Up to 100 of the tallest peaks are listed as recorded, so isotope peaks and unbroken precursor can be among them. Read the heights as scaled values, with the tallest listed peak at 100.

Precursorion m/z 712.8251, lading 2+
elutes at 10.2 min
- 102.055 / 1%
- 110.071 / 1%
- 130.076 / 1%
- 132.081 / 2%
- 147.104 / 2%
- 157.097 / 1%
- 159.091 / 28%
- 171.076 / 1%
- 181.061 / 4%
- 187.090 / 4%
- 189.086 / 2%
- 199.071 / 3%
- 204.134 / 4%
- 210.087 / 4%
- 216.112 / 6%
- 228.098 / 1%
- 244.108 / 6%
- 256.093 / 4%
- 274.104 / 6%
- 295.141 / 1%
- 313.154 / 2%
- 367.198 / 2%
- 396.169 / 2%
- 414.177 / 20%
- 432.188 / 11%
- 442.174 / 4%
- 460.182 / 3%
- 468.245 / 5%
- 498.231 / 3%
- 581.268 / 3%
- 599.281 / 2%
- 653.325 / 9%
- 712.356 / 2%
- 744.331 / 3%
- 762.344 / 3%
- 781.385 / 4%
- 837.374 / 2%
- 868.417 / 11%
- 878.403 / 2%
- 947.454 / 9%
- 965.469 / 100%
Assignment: ESGWPSQGQTYGK (secure)
Mods: none
Calculated monoisotopic mass: 1423.6368 Da
Error: -0.8 ppm
Intensity explained: 78%
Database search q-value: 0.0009
Precursor neutral mass: 1423.636 Da
Peak assignments:
| m/z | ion |
|---|---|
| 204.134 | y2 |
| 367.198 | y3 |
| 468.245 | y4 |
| 653.325 | y6 |
| 781.385 | y7 |
| 868.417 | y8 |
| 965.469 | y9 |
| 274.104 | b3 |
| 460.182 | b4 |
| 947.454 | y9-H2O |
| 199.071 | b2-H2O |
| 256.093 | b3-H2O |
| 442.174 | b4-H2O |
| 102.055 | a1 |
| 189.086 | a2 |
| 432.188 | a4 |
| 216.112 | internal GW-CO |
| 244.108 | internal GW |
| 498.231 | internal PSQGQ |
| 599.281 | internal PSQGQT |
| 159.091 | imm. W |

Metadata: Protease: trypsin.